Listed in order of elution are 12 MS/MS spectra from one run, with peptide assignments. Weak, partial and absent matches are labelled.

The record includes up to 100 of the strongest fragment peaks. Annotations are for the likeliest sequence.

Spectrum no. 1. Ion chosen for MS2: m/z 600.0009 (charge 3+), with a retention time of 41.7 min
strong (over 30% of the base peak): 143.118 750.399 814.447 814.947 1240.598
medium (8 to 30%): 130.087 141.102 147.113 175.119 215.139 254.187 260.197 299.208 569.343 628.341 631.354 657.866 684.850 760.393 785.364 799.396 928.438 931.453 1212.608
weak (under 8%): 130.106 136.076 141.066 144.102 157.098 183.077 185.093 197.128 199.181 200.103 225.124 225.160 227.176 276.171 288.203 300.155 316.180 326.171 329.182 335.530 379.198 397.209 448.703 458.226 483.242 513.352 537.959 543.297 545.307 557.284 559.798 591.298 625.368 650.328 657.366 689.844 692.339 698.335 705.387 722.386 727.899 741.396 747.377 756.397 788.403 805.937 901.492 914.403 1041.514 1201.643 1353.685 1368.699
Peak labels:
  130.087 y1-NH3
  141.102 b2-H2O^2
  143.118 a1
  147.113 y1
  157.098 int(PS-CO)
  185.093 int(PS)
  199.181 int(LL-CO)
  227.176 int(LL)
  260.197 y2
  299.208 b2
  300.155 int(GEL)
  543.297 y14^3
  625.368 b11^2
  657.366 y11^2
  705.387 b12^2
  741.396 y13-H2O^2
  747.377 y6
  750.399 y13^2
  805.937 y14-NH3^2
  814.447 y14^2
  814.947 y14^2 iso1
  931.453 y8
Proposed sequence: [+57.0215]-LKGELLRPSPTC[+57.0215]EIK (0.80)

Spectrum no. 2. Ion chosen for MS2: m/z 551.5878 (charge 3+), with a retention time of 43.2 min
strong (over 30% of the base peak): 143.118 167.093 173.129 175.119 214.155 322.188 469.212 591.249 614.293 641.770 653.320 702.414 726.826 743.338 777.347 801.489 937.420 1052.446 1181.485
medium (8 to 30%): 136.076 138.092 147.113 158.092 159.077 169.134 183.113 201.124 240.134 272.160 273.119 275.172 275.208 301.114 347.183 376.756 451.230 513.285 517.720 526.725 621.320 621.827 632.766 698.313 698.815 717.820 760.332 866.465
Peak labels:
  136.076 Imm-Y
  158.092 y1-NH3
  159.077 int(TG)
  173.129 a2
  175.119 y1
  183.113 b2-H2O
  201.124 b2
  240.134 b3-H2O
  272.160 int(TGL)
  322.188 y2
  451.230 y3
  469.212 y6^2
  517.720 y7-H2O^2
  526.725 y7^2
  591.249 y8^2
  614.293 y4
  632.766 y9-H2O^2
  641.770 y9^2
  698.313 y10^2
  698.815 y10^2 iso1
  717.820 y11-H2O^2
  726.826 y11^2
  743.338 y5
  777.347 y12^2
  937.420 y6
  1052.446 y7
  1181.485 y8
Proposed sequence: VTGLTEDH[+57.0215]EYEFR (0.90)
Matched intensity: 65%; Cleavages seen: 12 of 12

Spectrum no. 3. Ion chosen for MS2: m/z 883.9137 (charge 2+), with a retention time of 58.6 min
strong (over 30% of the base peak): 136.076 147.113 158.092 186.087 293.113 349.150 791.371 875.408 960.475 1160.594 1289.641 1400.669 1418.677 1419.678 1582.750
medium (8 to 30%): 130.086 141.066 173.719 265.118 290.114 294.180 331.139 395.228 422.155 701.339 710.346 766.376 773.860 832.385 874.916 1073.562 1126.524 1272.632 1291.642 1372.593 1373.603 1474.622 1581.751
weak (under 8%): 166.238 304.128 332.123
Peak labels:
  130.086 y1-NH3
  136.076 Imm-Y
  147.113 y1
  158.092 a2
  186.087 b2
  265.118 int(YE-CO)
  293.113 int(YE)
  294.180 y2
  331.139 b3-H2O
  332.123 b3-NH3
  349.150 b3
  395.228 y3
  422.155 int(YEE)
  791.371 y12^2
  874.916 precursor-H2O^2
  875.408 precursor-NH3^2
  960.475 y7
  1073.562 y8
  1160.594 y9
  1289.641 y10
  1372.593 b11
  1373.603 b11 iso1
  1400.669 y11-H2O
  1418.677 y11
  1419.678 y11 iso1
  1581.751 y12
  1582.750 y12 iso1
Proposed sequence: NAYEESLEH[+57.0215]LETFK (0.50) / NAYEESLEHLE[+57.0215]TFK (0.10) / NAYEESLE[+57.0215]HLETFK (0.10)
Too few site-determining ions to place the modification firmly.

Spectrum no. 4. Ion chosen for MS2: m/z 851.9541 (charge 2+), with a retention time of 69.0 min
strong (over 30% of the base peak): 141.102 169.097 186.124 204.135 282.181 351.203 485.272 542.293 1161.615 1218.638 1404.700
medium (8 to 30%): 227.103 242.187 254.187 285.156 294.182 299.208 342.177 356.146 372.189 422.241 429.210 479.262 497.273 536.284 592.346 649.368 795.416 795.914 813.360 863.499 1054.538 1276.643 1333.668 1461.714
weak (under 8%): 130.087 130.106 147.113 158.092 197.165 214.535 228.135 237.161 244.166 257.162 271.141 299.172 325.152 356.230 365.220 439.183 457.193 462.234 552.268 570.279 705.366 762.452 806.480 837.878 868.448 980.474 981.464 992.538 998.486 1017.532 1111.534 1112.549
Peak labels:
  130.087 y1-NH3
  147.113 y1
  282.181 b2-NH3
  294.182 y2
  299.172 int(LNA)
  299.208 b2
  356.146 int(PEE)
  356.230 b3
  365.220 y3
  429.210 int(K[+57.0215]GAD)
  457.193 int(PEET)
  462.234 y4-NH3
  479.262 y4
  542.293 b5
  570.279 int(PEETI)
  592.346 y5
  705.366 b13^2
  795.416 y14^2
  795.914 y14^2 iso1
  806.480 y7
  980.474 b9-H2O
  998.486 b9
  1161.615 y10
  1276.643 y11
  1404.700 y13
Proposed sequence: LK[+57.0215]GADPEETILNAFK (0.25) / LKGADPEE[+57.0215]TILNAFK (0.25) / [+57.0215]-LKGADPEETILNAFK (0.05)
Too few site-determining ions to place the modification firmly.

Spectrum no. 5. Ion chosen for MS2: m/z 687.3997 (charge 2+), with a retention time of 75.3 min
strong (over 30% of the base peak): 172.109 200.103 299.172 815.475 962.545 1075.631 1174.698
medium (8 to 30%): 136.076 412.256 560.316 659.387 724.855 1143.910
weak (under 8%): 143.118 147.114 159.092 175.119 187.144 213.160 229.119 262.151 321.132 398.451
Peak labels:
  172.109 a2
  175.119 y1
  200.103 b2
  213.160 int(VL)
  299.172 b3
  412.256 b4
  560.316 y5
  659.387 y6
  815.475 y8
  962.545 y9
  1075.631 y10
  1174.698 y11
Proposed sequence: [+57.0215]-AAVLFGVVNTVAR (0.70)

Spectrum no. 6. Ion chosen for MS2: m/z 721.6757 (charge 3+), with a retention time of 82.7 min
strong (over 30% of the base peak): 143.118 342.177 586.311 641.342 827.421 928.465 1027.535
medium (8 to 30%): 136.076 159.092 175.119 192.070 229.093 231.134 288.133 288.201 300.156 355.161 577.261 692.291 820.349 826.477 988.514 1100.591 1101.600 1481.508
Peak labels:
  136.076 Imm-Y
  143.118 a1
  159.092 Imm-W
  175.119 y1
  288.133 int(TW)
  300.156 b2
  577.261 b4
  641.342 y5
  692.291 b5
  820.349 b6
  827.421 y6
  928.465 y7
  1027.535 y8
Proposed sequence: [+57.0215]-IENYDQSTQVTWYFGVR (0.70)

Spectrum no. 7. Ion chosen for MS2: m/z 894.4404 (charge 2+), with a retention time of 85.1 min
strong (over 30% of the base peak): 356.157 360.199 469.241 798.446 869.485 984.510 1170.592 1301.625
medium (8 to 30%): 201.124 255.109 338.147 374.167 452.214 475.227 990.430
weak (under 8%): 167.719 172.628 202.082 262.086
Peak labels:
  202.082 b2
  255.109 b3-H2O
  356.157 b4-H2O
  360.199 y4
  374.167 b4
  469.241 b5-H2O
  475.227 y5
  798.446 y8
  869.485 y9
  984.510 y10
  990.430 b9
  1170.592 y11
  1301.625 y12
Proposed sequence: [+57.0215]-GSATLMWDAPLLDGGAR (0.65)

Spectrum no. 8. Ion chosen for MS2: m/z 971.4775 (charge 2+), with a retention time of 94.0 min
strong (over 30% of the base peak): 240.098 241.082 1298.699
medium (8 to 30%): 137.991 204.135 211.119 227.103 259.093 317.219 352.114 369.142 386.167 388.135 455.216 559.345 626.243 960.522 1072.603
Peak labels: none made
Proposed sequence: none found

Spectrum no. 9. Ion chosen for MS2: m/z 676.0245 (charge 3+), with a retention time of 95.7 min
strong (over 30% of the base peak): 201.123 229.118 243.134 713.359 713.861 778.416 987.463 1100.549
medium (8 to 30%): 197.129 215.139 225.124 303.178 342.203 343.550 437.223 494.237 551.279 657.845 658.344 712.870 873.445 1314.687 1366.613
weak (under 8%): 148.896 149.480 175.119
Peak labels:
  175.119 y1
  197.129 int(TL-H2O)
  201.123 a2
  215.139 int(TL)
  225.124 int(LE-H2O)
  229.118 b2
  243.134 int(LE)
  303.178 y2
  342.203 b3
  494.237 y7^2
  657.845 y10^2
  658.344 y10^2 iso1
  712.870 y11-H2O^2
  713.359 y11-NH3^2
  713.861 y11-NH3^2 iso1
  778.416 y12^2
  987.463 y7
  1100.549 y8
  1314.687 y10
Proposed sequence: DLLELQTLIDVH[+57.0215]FEQR (0.55) / DLLELQTLIDVHFE[+57.0215]QR (0.10) / DLLELQTLID[+57.0215]VHFEQR (0.05)
Too few site-determining ions to place the modification firmly.

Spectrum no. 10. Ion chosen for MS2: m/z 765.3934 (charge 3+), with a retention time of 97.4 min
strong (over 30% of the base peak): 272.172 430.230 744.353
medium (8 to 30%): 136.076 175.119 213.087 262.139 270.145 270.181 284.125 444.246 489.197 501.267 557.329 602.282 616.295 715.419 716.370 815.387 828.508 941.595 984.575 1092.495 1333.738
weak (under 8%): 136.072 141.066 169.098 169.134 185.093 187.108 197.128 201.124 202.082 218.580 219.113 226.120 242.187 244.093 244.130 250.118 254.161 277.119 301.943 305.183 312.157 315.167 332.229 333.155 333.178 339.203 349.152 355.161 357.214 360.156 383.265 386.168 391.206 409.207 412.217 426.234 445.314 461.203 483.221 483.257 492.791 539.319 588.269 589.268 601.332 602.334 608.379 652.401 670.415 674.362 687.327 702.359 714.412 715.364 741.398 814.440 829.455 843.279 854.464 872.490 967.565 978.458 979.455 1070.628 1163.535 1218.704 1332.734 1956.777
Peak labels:
  136.076 Imm-Y
  169.098 int(AP)
  201.124 int(SL)
  202.082 int(SN)
  219.113 int(FA)
  242.187 int(LK[+27.9949]-CO)
  244.093 int(GAD)
  244.130 y2-H2O
  262.139 y2
  270.145 b3-H2O
  270.181 int(LK[+27.9949])
  284.125 int(DAP)
  315.167 y3-H2O
  333.155 int(FAN)
  333.178 y3
  339.203 int(SLK[+27.9949]-H2O)
  349.152 int(ANY)
  355.161 int(ADAP)
  357.214 int(SLK[+27.9949])
  383.265 int(LK[+27.9949]L)
  412.217 y4-H2O
  426.234 b4-H2O
  430.230 y4
  444.246 b4
  483.257 y5-H2O
  492.791 b9^2
  501.267 y5
  539.319 b5-H2O
  557.329 b5
  616.295 y6
  652.401 b6-H2O
  670.415 b6
  687.327 y7
  744.353 y8
  815.387 y9
  854.464 b8-NH3
  978.458 y10
  979.455 y10 iso1
  984.575 b9
  1092.495 y11
  1163.535 y12
Proposed sequence: SSLK[+27.9949]LLSNLFANYAGADAPADK (0.90)
Matched intensity: 52%; Cleavages seen: 15 of 21

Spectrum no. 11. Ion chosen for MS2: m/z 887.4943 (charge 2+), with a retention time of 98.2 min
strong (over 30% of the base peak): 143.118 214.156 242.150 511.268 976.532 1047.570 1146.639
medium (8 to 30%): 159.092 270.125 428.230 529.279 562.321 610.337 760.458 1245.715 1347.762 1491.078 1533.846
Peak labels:
  143.118 a1
  159.092 Imm-W
  214.156 a2
  242.150 b2
  428.230 b3
  511.268 b4-H2O
  529.279 b4
  562.321 y5
  610.337 b5-H2O
  760.458 y7
  976.532 y9
  1047.570 y10
  1146.639 y11
  1245.715 y12
Proposed sequence: [+57.0215]-LAWTVVASEVVTNSLK (0.70)

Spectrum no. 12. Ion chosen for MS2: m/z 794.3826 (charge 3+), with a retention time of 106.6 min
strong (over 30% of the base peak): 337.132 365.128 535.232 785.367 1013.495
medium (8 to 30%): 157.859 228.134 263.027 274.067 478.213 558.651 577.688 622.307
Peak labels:
  228.134 int(LN)
  337.132 a2
  365.128 b2
  478.213 b3
  535.232 b4
  622.307 y6
  785.367 y7
Proposed sequence: [+57.0215]-C[+57.0215]FIGLEGSTSFLNLYSVDSSK (0.40)

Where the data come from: Sample organism: Mus musculus. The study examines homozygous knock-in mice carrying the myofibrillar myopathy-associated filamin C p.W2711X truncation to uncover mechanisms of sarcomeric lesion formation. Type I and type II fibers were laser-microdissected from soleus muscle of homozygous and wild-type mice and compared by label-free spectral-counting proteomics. Laser microdissection of type I and II soleus fiber sarcoplasm; formic acid lysis, reduction/alkylation, tryptic digestion; ~200 ng peptides on UltiMate 3000 nano LC coupled to Q Exactive, label-free DDA; Mascot search, spectral counting. Proteolysis was carried out with trypsin. The mass spectrometer was Q Exactive.